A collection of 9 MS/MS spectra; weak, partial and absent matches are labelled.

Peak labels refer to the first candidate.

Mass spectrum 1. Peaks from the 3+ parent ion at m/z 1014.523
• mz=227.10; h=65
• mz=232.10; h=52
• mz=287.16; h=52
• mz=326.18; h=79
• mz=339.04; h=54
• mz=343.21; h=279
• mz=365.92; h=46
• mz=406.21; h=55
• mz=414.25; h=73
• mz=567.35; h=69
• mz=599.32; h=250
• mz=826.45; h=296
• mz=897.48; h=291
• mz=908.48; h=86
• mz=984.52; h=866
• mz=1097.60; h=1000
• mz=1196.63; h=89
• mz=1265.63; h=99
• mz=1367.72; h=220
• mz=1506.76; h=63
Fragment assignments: 227.10: internal-PE | 326.18: b3 | 343.21: y3 | 414.25: y4 | 567.35: b5 | 599.32: y6 | 826.45: y8 | 897.48: y9 | 908.48: b8 | 984.52: y10 | 1097.60: y11 | 1265.63: b11 | 1367.72: y14
Putative IDs:
* VPEIKPEDVEEVFYGNVLSANLGQAPAR (confidence 0.90)
Modifications: none | Molecular formula: C136H213N35O44 | Bond coverage: 12 of 27 | Organism: Verticillium dahliae | Order not fixed by the main ion series: V1-E3, I4-K5, P6-D8, V9-E11, V12-Y14, G15-V17, N21-L22, G23-Q24, P26-R28

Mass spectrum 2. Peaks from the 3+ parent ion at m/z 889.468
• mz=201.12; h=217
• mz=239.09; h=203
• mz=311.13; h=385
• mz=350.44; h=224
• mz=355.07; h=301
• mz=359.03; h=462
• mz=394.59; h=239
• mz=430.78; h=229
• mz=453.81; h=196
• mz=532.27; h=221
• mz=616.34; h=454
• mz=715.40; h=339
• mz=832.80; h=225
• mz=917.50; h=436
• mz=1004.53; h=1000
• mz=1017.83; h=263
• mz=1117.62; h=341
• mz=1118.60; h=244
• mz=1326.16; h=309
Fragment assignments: 201.12: b2 | 616.34: y5 | 715.40: y6 | 917.50: y8 | 1004.53: y9 | 1117.62: y10
Putative IDs:
* SLYDSALNELGSSVLLSTTVLNVDR (confidence 0.90)
Modifications: none | Molecular formula: C115H192N30O42 | Bond coverage: 6 of 24 | Order not fixed by the main ion series: S1-L2, Y3-L15, L21-R25

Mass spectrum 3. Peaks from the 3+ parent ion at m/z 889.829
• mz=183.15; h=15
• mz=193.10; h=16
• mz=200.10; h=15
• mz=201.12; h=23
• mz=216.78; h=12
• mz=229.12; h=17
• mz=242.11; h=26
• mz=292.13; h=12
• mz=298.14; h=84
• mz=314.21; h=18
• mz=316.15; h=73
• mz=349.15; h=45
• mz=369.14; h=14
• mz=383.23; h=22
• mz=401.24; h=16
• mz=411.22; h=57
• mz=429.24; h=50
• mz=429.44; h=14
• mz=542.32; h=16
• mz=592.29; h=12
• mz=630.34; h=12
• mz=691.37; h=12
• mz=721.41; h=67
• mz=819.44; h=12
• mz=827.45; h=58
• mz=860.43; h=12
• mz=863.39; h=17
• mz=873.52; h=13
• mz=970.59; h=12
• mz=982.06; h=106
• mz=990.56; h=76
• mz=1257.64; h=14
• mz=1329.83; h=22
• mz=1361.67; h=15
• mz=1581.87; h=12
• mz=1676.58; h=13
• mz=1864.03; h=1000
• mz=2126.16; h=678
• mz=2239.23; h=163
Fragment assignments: 200.10: internal-AQ | 201.12: a2 | 229.12: b2 | 298.14: b3-H2O | 314.21: internal-SLI | 316.15: b3 | 401.24: a4 | 411.22: b4-H2O | 429.24: b4 | 542.32: b5 | 721.41: y13++ | 827.45: y15++ | 982.06: y18++ | 1864.03: y17 | 2126.16: y19 | 2239.23: y20
Putative IDs:
* LDSLIYVPLPDEEGRLGILSAQLR (confidence 0.90)
Modifications: none | Molecular formula: C120H199N31O37 | Bond coverage: 8 of 23 | Organism: Verticillium dahliae | Order not fixed by the main ion series: L1-D2, P8-L9, P10-D11, E12-R24

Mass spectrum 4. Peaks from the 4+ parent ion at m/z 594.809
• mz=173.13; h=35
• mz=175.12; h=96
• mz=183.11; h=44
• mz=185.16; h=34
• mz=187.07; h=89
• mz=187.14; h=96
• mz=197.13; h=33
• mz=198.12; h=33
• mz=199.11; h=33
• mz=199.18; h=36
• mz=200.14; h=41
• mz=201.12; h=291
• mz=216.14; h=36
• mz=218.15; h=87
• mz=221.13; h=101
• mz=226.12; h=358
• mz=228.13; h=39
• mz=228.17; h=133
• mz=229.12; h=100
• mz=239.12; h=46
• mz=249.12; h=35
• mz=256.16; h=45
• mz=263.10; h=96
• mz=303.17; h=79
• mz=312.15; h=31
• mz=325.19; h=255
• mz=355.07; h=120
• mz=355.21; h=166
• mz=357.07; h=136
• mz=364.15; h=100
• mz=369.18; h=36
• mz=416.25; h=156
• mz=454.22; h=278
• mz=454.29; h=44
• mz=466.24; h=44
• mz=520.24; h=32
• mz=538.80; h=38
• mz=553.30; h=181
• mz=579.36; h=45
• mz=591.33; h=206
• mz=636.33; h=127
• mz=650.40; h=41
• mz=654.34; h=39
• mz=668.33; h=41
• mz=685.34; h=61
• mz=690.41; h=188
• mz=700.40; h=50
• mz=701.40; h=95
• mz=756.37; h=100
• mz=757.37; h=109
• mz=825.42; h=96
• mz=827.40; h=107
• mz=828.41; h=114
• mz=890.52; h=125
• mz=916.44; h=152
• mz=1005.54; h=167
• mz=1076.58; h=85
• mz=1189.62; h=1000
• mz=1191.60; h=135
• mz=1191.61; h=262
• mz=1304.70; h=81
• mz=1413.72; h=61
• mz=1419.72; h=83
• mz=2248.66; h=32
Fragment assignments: 200.14: y2-H2O | 201.12: y2-NH3 | 218.15: y2 | 325.19: internal-VPQ | 355.21: y3 | 364.15: internal-TFD | 538.80: y10++ | 553.30: internal-PQVEV | 591.33: y5 | 654.34: internal-PQVEVT | 690.41: y6 | 825.42: y15-H2O++ | 890.52: y8 | 1005.54: y9 | 1076.58: y10 | 1191.61: y11 | 1304.70: y12 | 1419.72: y13
Putative IDs:
* GVPQVEVTFDIDADSIVHVHAK (confidence 0.90)
Modifications: none | Molecular formula: C106H166N28O34 | Bond coverage: 10 of 21 | Organism: Verticillium dahliae | Order not fixed by the main ion series: G1-F9, S15-I16, H18-V19, A21-K22

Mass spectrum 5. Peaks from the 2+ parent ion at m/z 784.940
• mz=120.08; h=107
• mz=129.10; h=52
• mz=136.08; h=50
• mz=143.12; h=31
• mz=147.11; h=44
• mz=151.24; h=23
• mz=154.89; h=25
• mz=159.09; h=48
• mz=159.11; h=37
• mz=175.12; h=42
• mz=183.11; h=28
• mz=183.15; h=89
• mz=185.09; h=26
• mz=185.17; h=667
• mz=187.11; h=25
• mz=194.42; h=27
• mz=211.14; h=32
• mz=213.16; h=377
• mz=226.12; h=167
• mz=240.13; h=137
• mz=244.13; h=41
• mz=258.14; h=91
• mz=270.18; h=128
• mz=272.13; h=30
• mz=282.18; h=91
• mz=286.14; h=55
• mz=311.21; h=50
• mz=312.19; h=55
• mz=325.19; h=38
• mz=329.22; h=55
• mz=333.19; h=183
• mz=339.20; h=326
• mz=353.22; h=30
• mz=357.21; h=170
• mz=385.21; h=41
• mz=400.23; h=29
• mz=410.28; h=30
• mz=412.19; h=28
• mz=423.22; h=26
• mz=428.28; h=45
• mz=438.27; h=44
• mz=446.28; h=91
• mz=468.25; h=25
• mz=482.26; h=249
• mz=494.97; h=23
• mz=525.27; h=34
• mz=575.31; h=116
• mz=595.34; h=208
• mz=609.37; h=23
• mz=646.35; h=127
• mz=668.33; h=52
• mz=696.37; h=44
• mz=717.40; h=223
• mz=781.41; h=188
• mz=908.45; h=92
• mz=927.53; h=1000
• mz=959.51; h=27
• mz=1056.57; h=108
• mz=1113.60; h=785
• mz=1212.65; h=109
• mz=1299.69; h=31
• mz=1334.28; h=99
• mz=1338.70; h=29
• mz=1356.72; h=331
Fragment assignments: 129.10: y1-H2O | 147.11: y1 | 159.09: W immonium | 159.11: internal-SV-CO | 183.15: internal-PI-CO | 185.17: a2 | 187.11: internal-SV | 211.14: internal-PI | 213.16: b2 | 226.12: internal-GSV-H2O | 240.13: internal-LGS-H2O | 244.13: internal-GSV | 258.14: internal-LGS | 270.18: b3 | 272.13: internal-AAE | 282.18: internal-PIA | 286.14: internal-VGE | 329.22: a4 | 333.19: y2 | 339.20: b4-H2O | 357.21: b4 | 385.21: internal-IAAE | 438.27: b5-H2O | 446.28: y3 | 482.26: internal-PIAAE | 575.31: y4 | 595.34: internal-PIAAEI | 646.35: y5 | 717.40: y6 | 927.53: y8 | 1056.57: y9 | 1113.60: y10 | 1212.65: y11 | 1299.69: y12 | 1338.70: y13-H2O | 1356.72: y13
Putative IDs:
* VLGSVGEPIAAEIWK (confidence 0.99)
Modifications: none | Molecular formula: C73H117N17O21 | Bond coverage: 12 of 14 | Organism: Verticillium dahliae | Order not fixed by the main ion series: V1-L2, P8-I9

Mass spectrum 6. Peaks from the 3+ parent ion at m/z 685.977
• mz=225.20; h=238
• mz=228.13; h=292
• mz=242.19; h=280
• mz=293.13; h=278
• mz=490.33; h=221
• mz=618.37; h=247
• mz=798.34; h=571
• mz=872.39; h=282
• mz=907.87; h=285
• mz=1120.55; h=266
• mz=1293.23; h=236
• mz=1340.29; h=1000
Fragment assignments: 242.19: b2 | 798.34: y7 | 872.39: b8 | 907.87: y16++
Putative IDs:
* LKADEGEEEEKFDAM(ox)GNK (confidence 0.60)

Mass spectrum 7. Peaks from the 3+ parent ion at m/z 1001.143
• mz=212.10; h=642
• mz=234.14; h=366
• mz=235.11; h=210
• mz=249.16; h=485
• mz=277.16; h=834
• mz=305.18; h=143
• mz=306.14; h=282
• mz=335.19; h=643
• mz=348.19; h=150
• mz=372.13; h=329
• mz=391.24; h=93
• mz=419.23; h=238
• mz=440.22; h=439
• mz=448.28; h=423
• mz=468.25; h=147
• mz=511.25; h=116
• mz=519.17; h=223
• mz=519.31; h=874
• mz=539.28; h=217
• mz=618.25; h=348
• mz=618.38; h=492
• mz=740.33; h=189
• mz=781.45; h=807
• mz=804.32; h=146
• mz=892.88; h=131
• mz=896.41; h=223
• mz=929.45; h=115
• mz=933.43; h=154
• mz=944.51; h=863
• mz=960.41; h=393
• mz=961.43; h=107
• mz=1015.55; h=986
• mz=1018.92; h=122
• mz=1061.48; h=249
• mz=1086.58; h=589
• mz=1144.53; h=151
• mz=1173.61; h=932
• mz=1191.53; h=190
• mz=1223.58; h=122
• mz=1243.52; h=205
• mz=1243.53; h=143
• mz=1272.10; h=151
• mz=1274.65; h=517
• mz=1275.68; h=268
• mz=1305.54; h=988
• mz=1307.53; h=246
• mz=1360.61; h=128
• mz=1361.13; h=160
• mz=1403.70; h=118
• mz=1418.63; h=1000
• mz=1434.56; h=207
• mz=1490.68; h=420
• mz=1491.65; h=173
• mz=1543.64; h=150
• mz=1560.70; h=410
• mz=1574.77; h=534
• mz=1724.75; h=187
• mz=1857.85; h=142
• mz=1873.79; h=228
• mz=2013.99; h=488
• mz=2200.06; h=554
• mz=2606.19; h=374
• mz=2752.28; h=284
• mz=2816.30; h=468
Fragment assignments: 212.10: internal-PN | 234.14: y2 | 235.11: internal-AY | 306.14: internal-AAY | 335.19: y3 | 372.13: internal-PNC(cam) | 448.28: y4 | 519.17: internal-PNC(cam)M(ox) | 519.31: y5 | 618.38: y6 | 781.45: y7 | 804.32: internal-PNC(cam)M(ox)VW | 929.45: y18++ | 944.51: y8 | 1015.55: y9 | 1086.58: y10 | 1144.53: b9 | 1173.61: y11 | 1223.58: y22++ | 1274.65: y12 | 1360.61: y24++ | 1403.70: y13 | 1574.77: y15 | 2013.99: y19 | 2200.06: y20 | 2606.19: y23
Putative IDs:
* ALPNC(cam)M(ox)VWRPADGNETSAAYYVALTSK (confidence 0.99)
Modifications: carbamidomethylation on C5 and oxidation on M6 | Molecular formula: C131H201N35O42S2 | Bond coverage: 19 of 26 | Organism: Verticillium dahliae | Order not fixed by the main ion series: A1-P3, M6-V7, P10-D12, G13-N14, S26-K27

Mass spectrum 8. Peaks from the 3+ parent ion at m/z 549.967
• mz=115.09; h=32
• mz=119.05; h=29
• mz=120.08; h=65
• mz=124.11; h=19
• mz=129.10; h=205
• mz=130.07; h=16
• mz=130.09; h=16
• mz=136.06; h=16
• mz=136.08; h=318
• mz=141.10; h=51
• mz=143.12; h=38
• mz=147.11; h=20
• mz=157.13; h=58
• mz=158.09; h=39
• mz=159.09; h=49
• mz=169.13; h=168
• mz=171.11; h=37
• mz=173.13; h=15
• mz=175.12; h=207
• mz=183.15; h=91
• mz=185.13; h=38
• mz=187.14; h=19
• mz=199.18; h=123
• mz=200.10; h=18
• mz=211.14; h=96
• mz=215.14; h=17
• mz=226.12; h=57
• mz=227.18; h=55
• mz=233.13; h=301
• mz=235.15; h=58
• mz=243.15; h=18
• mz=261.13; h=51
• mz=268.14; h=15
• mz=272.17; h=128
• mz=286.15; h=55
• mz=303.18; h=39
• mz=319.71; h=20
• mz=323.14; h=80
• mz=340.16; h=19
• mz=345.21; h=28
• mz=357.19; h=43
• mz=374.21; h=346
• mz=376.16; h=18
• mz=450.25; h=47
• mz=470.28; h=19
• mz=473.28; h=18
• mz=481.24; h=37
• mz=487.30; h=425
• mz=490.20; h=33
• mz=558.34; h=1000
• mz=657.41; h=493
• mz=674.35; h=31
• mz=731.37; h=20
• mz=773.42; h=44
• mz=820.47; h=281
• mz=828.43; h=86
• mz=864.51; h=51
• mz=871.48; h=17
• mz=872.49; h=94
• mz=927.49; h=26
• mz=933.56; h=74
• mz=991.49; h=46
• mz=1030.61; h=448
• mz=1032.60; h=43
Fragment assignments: 136.08: Y immonium | 143.12: internal-VA-CO | 157.13: internal-AL-CO | 158.09: y1-NH3 | 171.11: internal-VA | 175.12: y1 | 183.15: internal-PL-CO | 185.13: internal-AL | 200.10: internal-AQ | 211.14: internal-PL | 233.13: a2 | 243.15: internal-NK | 261.13: b2 | 286.15: y2-NH3 | 303.18: y2 | 357.19: y3-NH3 | 374.21: y3 | 376.16: b3 | 470.28: y4-NH3 | 473.28: internal-PLYV | 487.30: y4 | 490.20: b4 | 558.34: y5 | 657.41: y6 | 820.47: y7 | 828.43: b7 | 927.49: b8-CH4SO | 933.56: y8 | 991.49: b8 | 1030.61: y9
Putative IDs:
* M(ox)IDNKPLYVALAQR (confidence 0.99)
Modifications: oxidation on M1 | Molecular formula: C73H122N20O21S | Bond coverage: 12 of 13 | Order not fixed by the main ion series: M1-I2

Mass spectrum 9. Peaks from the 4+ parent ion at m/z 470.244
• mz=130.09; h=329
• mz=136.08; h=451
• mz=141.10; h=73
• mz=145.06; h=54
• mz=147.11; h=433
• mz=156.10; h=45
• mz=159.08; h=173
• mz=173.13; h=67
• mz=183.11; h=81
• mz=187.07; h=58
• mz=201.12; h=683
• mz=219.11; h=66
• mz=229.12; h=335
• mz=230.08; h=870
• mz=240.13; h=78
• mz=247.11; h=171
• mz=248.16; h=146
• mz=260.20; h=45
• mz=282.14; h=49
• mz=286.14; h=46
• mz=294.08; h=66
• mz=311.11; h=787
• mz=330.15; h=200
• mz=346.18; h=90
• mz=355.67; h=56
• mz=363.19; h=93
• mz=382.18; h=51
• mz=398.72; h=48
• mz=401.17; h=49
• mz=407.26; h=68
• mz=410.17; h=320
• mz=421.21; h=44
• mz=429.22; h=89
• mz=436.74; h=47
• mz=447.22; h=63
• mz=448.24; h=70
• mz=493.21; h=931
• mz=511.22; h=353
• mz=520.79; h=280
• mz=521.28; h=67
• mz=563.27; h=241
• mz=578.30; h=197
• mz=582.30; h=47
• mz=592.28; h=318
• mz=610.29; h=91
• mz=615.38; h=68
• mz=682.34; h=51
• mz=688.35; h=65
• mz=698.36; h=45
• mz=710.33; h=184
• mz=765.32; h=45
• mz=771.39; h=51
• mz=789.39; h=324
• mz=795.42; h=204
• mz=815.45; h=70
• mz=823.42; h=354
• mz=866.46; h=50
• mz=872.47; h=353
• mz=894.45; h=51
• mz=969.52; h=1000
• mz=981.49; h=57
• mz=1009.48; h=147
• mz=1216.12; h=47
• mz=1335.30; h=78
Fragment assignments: 130.09: y1-NH3 | 136.08: Y immonium | 147.11: y1 | 159.08: internal-DA-CO | 173.13: internal-VT-CO | 183.11: internal-VT-H2O | 187.07: internal-DA | 201.12: internal-VT | 229.12: internal-ID | 247.11: b2-CH4SO | 260.20: y2 | 311.11: b2 | 346.18: b3-CH4SO | 382.18: a3 | 407.26: y3 | 410.17: b3 | 436.74: y7++ | 447.22: b4-CH4SO | 448.24: internal-PGHR | 493.21: b4-H2O | 511.22: b4 | 520.79: y9++ | 563.27: internal-PGHRD | 578.30: y10++ | 592.28: b5-H2O | 610.29: b5 | 710.33: internal-PGHRDF | 815.45: y6 | 872.47: y7 | 969.52: y8
Putative IDs:
* YM(ox)VTVIDAPGHRDFIK (confidence 0.99)
Modifications: oxidation on M2 | Molecular formula: C85H132N22O24S | Bond coverage: 12 of 15 | Order not fixed by the main ion series: Y1-M2, H11-D13

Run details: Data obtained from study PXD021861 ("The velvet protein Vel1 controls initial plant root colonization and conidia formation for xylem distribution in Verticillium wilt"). The material is from Verticillium dahliae JR2. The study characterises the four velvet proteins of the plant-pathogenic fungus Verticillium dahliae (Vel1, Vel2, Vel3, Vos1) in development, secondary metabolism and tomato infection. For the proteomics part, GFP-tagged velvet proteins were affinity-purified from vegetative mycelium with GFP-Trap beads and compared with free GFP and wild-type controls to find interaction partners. Mycelium grown 72 h in potato dextrose medium; lysate GFP-Trap pull-down, glycine elution, chloroform-methanol precipitation, RapiGest, trypsin digestion, StageTip cleanup; nanoLC on PepMap C18 50 cm column, Q Exactive HF, HCD, label-free quantification. Cleavage enzyme: trypsin. What were the spectra measured on? Q Exactive HF. The software merged each recognised isotope cluster into one peak at charge 1.